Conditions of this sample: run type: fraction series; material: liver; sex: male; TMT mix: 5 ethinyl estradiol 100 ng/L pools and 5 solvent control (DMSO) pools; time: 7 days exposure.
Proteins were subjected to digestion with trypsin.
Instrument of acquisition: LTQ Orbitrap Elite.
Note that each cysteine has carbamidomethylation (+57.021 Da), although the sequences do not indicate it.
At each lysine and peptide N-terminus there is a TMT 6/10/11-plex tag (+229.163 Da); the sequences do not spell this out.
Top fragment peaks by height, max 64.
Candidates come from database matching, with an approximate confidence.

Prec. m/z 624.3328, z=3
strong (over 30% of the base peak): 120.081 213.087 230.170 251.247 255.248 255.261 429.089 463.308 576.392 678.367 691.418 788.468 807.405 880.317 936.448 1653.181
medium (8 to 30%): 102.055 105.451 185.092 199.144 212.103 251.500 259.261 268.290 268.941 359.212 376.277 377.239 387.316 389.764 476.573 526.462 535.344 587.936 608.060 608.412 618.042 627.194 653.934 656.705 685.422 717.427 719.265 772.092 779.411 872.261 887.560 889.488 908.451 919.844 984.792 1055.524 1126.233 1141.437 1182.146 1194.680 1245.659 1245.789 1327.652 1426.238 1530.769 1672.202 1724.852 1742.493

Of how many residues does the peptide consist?
Residue count: 12.

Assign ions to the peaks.
376.277: y1, 463.308: y2, 576.392: y3, 691.418: y4, 788.468: y5, 377.239: b1, 678.367: b4, 807.405: b5, 936.448: b6, 535.344: a3, 779.411: a5, 908.451: a6, 102.055: Imm-E, 120.081: Imm-F, 230.170: cleaved tag

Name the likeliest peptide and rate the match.
  FSVDEEFPDLSK (confident, 99%)

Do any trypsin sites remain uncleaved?
Count: 0.

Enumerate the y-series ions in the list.
y1, y2, y3, y4 and y5.